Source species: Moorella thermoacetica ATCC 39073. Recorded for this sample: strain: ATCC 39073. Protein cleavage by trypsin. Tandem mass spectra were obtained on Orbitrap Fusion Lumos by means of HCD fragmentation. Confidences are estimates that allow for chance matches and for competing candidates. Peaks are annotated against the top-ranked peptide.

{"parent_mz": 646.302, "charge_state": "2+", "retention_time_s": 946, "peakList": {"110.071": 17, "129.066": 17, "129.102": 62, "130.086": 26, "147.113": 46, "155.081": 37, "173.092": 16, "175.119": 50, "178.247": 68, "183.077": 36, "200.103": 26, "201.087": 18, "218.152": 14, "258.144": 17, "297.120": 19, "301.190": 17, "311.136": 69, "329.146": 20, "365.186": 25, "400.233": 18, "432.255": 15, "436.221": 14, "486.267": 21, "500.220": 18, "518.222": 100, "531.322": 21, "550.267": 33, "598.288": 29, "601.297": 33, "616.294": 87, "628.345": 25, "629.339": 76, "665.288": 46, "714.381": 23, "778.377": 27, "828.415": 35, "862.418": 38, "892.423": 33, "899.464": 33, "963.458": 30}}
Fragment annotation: y1 (147.113), y2 (218.152), y3 (365.186), y4 (436.221), y5 (550.267), y6 (665.288), y7 (778.377), y8 (892.423), y9 (963.458), b2 (201.087), b3 (329.146), y1-H2O (129.102), y1-NH3 (130.086), y5-CH4SO (486.267), y6-CH4SO (601.297), y7-CH4SO (714.381), y9-CH4SO (899.464), b2-H2O (183.077), b3-H2O (311.136), a2 (173.092)
Match: EAQANLDNAM[Oxidation]AK, firm, 99%
Chemical formula: C51H86N16O21S | Monoisotopic mass: 1290.5874 Da | Share of listed intensity explained: 46% | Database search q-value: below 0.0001 | Species: Moorella thermoacetica | Measured neutral mass: 1290.589 Da